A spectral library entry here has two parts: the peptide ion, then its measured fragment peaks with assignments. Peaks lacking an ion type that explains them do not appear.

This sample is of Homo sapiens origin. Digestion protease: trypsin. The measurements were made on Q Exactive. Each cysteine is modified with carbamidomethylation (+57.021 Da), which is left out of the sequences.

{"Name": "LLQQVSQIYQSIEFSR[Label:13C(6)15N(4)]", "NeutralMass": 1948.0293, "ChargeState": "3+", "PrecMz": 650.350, "msms": {"136.075": [999, "immonium Y"],"173.128": [98, "int(SI-CO)"],"185.127": [206, "y1"],"198.087": [122, "int(SQ-H2O)"],"199.180": [199, "a2"],"201.123": [82, "int(SI)"],"216.097": [187, "int(SQ)"],"257.125": [128, "int(QQ)"],"292.129": [109, "int(YQ)"],"329.180": [134, "int(SQI)"],"355.234": [142, "b3"],"370.210": [91, "int(LQQ)"],"419.227": [306, "y3"],"483.291": [107, "b4"],"548.269": [493, "y4"],"582.354": [154, "b5"],"661.352": [177, "y5"],"748.385": [681, "y6"],"797.453": [138, "b7"],"859.418": [202, "y7-NH3"],"876.449": [481, "y7"],"1039.503": [333, "y8"]}}
Confidence: very strong

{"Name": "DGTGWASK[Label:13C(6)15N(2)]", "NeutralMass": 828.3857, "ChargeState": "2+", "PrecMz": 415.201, "msms": {"60.045": [252, "immonium S"],"74.060": [999, "immonium T"],"88.039": [628, "a1"],"137.116": [889, "y1-H2O"],"145.061": [386, "a2"],"155.127": [685, "y1"],"159.092": [370, "immonium W"],"173.056": [228, "b2"],"198.087": [78, "int(GTG-H2O)"],"216.097": [47, "int(GTG)"],"224.148": [174, "y2-H2O"],"241.629": [54, "y4-NH3^2"],"242.159": [598, "y2"],"246.105": [51, "a3"],"256.093": [85, "b3-H2O"],"295.185": [79, "y3-H2O"],"313.115": [65, "b4-H2O"],"313.196": [432, "y3"],"315.147": [61, "int(GWA)"],"320.171": [60, "y6-H2O^2"],"348.681": [280, "y7-H2O^2"],"499.275": [143, "y4"],"556.297": [263, "y5"],"657.342": [46, "y6"]}}
Confidence: very strong

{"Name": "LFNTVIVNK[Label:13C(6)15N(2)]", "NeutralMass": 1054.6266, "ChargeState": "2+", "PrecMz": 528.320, "msms": {"86.096": [999, "immonium L/I"],"87.055": [387, "immonium N"],"120.081": [144, "immonium F"],"233.165": [30, "a2"],"261.160": [37, "b2"],"269.170": [417, "y2"],"297.155": [56, "int(NTV-H2O)"],"315.165": [98, "int(NTV)"],"375.202": [58, "b3"],"481.322": [97, "y4"]}}
Confidence: strong